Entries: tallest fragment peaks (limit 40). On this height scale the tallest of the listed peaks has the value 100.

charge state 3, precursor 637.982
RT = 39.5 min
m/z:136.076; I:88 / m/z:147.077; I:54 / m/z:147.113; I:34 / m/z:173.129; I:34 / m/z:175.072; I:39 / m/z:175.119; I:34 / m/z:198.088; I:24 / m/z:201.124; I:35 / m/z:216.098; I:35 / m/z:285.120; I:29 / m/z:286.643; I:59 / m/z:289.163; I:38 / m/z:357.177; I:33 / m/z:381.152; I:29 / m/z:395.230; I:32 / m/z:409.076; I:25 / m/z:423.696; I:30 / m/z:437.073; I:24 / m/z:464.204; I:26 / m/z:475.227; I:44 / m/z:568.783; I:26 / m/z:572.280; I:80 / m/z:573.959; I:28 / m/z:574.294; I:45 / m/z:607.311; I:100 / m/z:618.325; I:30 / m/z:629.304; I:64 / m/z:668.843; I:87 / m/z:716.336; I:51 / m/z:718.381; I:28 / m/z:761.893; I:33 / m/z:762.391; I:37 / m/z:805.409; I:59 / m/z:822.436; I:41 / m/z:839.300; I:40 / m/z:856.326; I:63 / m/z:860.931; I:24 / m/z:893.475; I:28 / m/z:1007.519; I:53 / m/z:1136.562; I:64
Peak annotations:
- y1+ +K, 147.113
- y3+ +FT, 395.230
- y5+ +PD, 607.311
- y7+ +SK, 822.436
- y8+ +A, 893.475
- y9+ +N, 1007.519
- y10+ +E, 1136.562
- y10++, 568.783
- y12++ +TV, 668.843
- y13++ +V, 718.381
- y14++ +S, 761.893
- y15++ +S, 805.409
- b2+ +SS, 175.072
- y16-NH3++, 860.931
- b3-H2O+, 285.120
- a2+, 147.077
- VT-CO internal, 173.129
- SQ-H2O internal, 198.088
- VT internal, 201.124
- SQ internal, 216.098
- y14++ isotope, 762.391
Possible sequences:
1. SSQSSVTVENASKPDFTK [secure]
Cleavages seen: 12 of 17
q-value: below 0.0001
Observed mass: 1910.924 Da

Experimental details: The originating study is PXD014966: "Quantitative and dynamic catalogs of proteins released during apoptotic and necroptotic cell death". Taxon: Homo sapiens. Proteolytic enzyme: trypsin. Note that fragmentation was by HCD.